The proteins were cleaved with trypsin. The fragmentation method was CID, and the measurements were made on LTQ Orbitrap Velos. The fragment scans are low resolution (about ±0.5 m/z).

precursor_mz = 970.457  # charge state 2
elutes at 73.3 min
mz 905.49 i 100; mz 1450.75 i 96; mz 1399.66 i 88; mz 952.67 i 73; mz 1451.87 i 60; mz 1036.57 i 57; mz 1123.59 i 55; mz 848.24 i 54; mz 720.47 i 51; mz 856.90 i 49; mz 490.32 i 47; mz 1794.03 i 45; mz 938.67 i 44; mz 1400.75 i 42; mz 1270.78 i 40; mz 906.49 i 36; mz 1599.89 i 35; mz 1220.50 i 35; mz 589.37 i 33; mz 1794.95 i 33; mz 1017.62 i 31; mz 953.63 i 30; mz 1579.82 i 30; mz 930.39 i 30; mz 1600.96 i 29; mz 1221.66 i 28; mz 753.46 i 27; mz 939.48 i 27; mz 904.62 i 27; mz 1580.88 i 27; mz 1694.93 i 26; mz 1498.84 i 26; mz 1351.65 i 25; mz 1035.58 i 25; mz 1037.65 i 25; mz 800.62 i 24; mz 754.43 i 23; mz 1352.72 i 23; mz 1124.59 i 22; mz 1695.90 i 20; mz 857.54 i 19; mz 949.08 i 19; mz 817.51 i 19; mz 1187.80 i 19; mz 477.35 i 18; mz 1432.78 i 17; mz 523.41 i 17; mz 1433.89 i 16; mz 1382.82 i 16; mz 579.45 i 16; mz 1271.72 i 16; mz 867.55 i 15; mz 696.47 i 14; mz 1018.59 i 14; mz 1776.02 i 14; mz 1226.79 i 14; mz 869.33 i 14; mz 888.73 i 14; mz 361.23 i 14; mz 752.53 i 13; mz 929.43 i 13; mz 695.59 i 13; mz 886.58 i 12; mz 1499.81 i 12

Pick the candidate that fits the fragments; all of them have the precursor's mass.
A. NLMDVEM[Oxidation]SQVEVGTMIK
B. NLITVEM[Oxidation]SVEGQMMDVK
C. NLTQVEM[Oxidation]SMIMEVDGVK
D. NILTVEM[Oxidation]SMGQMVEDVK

Option D, NILTVEM[Oxidation]SMGQMVEDVK. The matched b and y ions number 2 for A, 14 for B, 3 for C and 23 for D.

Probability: 90%
Matched peaks:
ion	m/z
y3	361.23
y4	490.32
b5-18	523.41
y5	589.37
y6	720.47
y14(2+)	800.62
b7	817.51
y15(2+)	856.90
b8-18	886.58
b8 or y16-18(2+)	904.62
y8	905.49
y8 iso1	906.49
b9-18	1017.62
b9	1035.58
y9	1036.57
y9 iso1	1037.65
y10	1123.59
y10 iso1	1124.59
b11	1220.50
b11 iso1	1221.66
y11	1270.78
y11 iso1	1271.72
b12	1351.65
b12 iso1	1352.72
y12	1399.66
y12 iso1	1400.75
b13-18	1432.78
b13-18 iso1	1433.89
b13	1450.75
b13 iso1	1451.87
y13	1498.84
y13 iso1	1499.81
b14	1579.82
b14 iso1	1580.88
y14	1599.89
y14 iso1	1600.96
b15 or y15-18	1694.93
b16	1794.03
b16 iso1	1794.95